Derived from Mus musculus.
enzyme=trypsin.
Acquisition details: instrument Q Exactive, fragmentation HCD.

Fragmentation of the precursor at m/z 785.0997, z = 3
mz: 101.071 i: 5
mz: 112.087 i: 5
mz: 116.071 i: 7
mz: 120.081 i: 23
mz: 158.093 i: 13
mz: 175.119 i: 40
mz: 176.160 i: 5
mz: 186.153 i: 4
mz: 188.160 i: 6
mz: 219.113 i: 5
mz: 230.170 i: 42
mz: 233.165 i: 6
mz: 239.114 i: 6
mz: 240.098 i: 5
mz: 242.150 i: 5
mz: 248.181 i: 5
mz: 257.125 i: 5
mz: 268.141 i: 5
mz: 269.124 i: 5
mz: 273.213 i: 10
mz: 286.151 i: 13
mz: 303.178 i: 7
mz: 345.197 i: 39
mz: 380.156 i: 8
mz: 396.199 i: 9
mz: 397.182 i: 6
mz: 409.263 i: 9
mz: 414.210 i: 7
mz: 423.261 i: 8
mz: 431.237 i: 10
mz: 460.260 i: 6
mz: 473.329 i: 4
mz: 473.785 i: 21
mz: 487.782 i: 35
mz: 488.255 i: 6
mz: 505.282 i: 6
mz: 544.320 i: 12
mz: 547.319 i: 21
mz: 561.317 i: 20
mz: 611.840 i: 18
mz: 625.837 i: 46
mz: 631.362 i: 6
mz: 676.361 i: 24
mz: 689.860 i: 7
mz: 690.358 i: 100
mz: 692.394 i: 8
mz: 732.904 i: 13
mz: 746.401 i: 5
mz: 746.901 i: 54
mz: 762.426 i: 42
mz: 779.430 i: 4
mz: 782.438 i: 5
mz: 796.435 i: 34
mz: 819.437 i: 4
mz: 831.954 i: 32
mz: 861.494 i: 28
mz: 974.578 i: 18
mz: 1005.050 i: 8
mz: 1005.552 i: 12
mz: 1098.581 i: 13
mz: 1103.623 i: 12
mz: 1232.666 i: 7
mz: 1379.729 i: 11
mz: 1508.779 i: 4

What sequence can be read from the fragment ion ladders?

The precursor ion at m/z 785.0997 carries charge 3+, so its neutral mass is 2352.277 Da.

y ladder (C-terminus first), start = water + proton (19.018):
y1 175.119: +156.101 = R
y2 303.178: +128.059 = Q
y3 431.237: +128.059 = Q
y4 544.320: +113.083 = L/I
y6 762.426: +218.106 = a mass that would fit A + F
y7 861.494: +99.068 = V
y8 974.578: +113.084 = L/I
y9 1103.623: +129.045 = E
y10 1232.666: +129.043 = E
y12 1508.779: +276.113 = a mass that would fit E + F
Beyond the last y ion, up to the whole peptide (MH+): 844.51 = a gap, not read here

b ladder from the N-terminus, baseline proton = 1.007:
b1 345.197: +344.190 = D with the terminal +229.16
b2 488.255: +143.058 = E(+14.02)

b 488.255 plus y 1508.779 differs from the neutral mass plus two protons by 357.26 = K(+229.16)

Result: (+229.16)-DE(+14.02)K(+229.16)<276.113>EELV<218.106>LQQR, incomplete where a mass is shown. Leu and Ile weigh the same, so both are written L.

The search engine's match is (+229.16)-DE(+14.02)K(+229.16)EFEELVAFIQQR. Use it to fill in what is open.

- EF: calculated 276.111, observed 276.113
- AF: calculated 218.106, observed 218.106
Its calculated mass is 2352.273 Da, and the precursor gives 2352.277.

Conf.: probable
Peak annotations:
y1	175.119
y2	303.178
y3	431.237
y4	544.320
y6	762.426
y7	861.494
y8	974.578
y9	1103.623
y10	1232.666
y12	1508.779
y14^2	1005.050
b1	345.197
b2	488.255
b3^2	423.261
b4^2	487.782
b5^2	561.317
b6^2	625.837
b7^2	690.358
b8^2	746.901
b9^2	796.435
b10^2	831.954
y1-NH3	158.093
y2-NH3	286.151
y3-NH3	414.210
a2	460.260
precursor-NH3^3	779.430
int. AF	219.113
int. IQ	242.150
int. QQ	257.125
immonium Q	101.071
immonium R-NH3	112.087
immonium F	120.081
tag ion	230.170
y14^2 iso1	1005.552